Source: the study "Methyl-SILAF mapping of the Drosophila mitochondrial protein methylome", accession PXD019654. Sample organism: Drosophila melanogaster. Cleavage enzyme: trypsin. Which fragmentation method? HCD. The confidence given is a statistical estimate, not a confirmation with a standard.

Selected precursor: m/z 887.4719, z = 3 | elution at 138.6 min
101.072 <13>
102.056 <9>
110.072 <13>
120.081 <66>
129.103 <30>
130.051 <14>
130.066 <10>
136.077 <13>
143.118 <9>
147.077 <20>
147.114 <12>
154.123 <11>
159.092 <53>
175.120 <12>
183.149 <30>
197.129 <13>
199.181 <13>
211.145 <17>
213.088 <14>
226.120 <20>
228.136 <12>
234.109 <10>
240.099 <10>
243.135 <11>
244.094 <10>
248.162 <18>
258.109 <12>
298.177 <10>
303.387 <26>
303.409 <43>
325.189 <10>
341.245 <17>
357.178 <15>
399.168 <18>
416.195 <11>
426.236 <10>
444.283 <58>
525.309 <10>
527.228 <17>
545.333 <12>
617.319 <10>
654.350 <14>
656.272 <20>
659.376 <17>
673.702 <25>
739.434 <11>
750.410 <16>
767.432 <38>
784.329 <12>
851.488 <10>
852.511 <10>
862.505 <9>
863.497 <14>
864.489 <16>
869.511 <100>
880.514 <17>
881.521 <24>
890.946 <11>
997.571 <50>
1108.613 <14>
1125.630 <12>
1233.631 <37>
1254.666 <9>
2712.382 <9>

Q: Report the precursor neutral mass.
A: The neutral mass is 2659.394 Da, from (m/z − 1.00728) × 3.

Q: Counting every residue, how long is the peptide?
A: 24 residues in total.

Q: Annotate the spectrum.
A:
147.114  y1 +K
248.162  y2 +T
444.283  y4 +PV
545.333  y5 +T
659.376  y6 +N
869.511  y8 +PL
997.571  y10 +GA
1125.630  y11 +Q
1254.666  y12 +E
890.946  y16 2+
211.145  b2 +PI
298.177  b3 +S
525.309  b5 +LN
654.350  b6 +E
767.432  b7 +L
880.514  b8 +I
129.103  y1-H2O
1108.613  y11-NH3
750.410  b7-NH3
862.505  b8-H2O
863.497  b8-NH3
183.149  a2
739.434  a7
197.129  internal-PV
213.088  internal-PD
226.120  internal-GAP
228.136  internal-LN
240.099  internal-QE-H2O
243.135  internal-EL
244.094  internal-NE
258.109  internal-QE
325.189  internal-PLN
357.178  internal-LNE
399.168  internal-PDW
426.236  internal-PLNT
527.228  internal-PDWQ
656.272  internal-PDWQE
784.329  internal-PDWQEQ
101.072  Q immonium
102.056  E immonium
159.092  W immonium

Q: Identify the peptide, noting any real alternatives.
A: PISLNELIPDWQEQGAPLNTPVTK
ID confidence: 99%
Other possibilities: -

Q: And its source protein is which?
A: Electron transfer flavoprotein-ubiquinone oxidoreductase (Etf-QO, Q7JWF1), residues 110 to 133.

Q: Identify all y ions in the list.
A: y1, y2, y4, y5, y6, y8, y10, y11, y12 and y16.